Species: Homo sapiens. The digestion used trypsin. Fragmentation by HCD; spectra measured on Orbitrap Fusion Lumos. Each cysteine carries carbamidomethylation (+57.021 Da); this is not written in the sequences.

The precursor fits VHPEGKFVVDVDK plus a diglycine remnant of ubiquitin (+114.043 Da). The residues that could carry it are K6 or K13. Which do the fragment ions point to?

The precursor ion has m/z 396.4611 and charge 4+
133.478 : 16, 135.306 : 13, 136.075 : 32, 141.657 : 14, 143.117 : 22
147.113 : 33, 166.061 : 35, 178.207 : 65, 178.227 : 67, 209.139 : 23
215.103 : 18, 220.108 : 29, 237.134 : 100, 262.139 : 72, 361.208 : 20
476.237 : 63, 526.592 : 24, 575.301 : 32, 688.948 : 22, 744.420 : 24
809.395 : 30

On the basis of y1 at 147.113, y2 at 262.139 and y4 at 476.237, the site that fits is K6, not K13. VHPEGK[GG]FVVDVDK, modified at K6.

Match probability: 99%
Peaks accounted for: 147.113 -> y1 | 209.139 -> a2 | 215.103 -> int VD | 237.134 -> b2 | 262.139 -> y2 | 361.208 -> y3 | 476.237 -> y4 | 575.301 -> y5